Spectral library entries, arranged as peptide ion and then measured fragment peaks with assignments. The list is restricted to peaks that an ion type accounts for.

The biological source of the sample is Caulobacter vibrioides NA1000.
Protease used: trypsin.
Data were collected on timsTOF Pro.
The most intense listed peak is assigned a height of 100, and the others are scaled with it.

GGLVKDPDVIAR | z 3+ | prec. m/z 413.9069
228.13 20 b3
229.13 8 y2-NH3
246.15 34 y2
359.24 55 y3
456.21 16 KDPD internal
458.31 47 y4
570.33 35 b6
573.33 32 y5
652.38 12 y6-H2O
670.39 100 y6
782.40 9 b8
785.41 58 y7
Reliability: 99%

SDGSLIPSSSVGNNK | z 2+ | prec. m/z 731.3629
258.14 1 GSL internal
329.11 7 b4-H2O
347.12 11 b4
373.17 2 DGSL internal
375.20 2 y3
432.21 9 y4
442.19 30 b5-H2O
445.22 2 y9²⁺
458.22 2 PSSSV internal
460.20 33 b5
501.77 2 y10²⁺
531.30 1 y5
545.29 21 a6
555.28 18 b6-H2O
573.29 37 b6
600.31 2 y6-H2O
618.32 6 y6
670.34 4 b7
705.36 3 y7
792.39 1 y8
871.42 3 y9-H2O
889.44 100 y9
1002.52 19 y10
1115.60 2 y11
1461.72 8 p
Reliability: 99%

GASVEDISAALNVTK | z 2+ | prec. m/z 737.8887
297.15 18 b4-H2O
315.16 10 b4
347.23 4 y3
426.20 11 b5-H2O
431.18 14 SVED internal
461.27 11 y4
541.22 6 b6-H2O
559.23 9 b6
574.35 20 y5
645.39 43 y6
654.31 9 b7-H2O
672.32 39 b7
716.43 34 y7
759.36 5 b8
785.45 9 y8-H2O
803.46 100 y8
830.38 4 b9
901.42 8 b10
916.54 25 y9
1014.51 6 b11
1031.58 40 y10
1160.61 46 y11
1259.69 5 y12
Reliability: 99%

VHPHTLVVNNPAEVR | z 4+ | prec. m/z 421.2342
235.12 8 HP internal
237.14 20 b2
257.16 12 y2-NH3
274.19 46 y2
334.19 8 b3
385.22 15 y3-H2O
403.23 39 y3
456.25 12 y4-H2O
471.24 8 b4
474.26 100 y4
528.28 7 y14³⁺
571.32 93 y5
572.29 27 b5
647.39 25 PHTLVV internal
667.37 30 b6-H2O
685.38 39 b6
754.41 7 b14²⁺
766.43 8 b7-H2O
784.45 55 b7
Reliability: 99%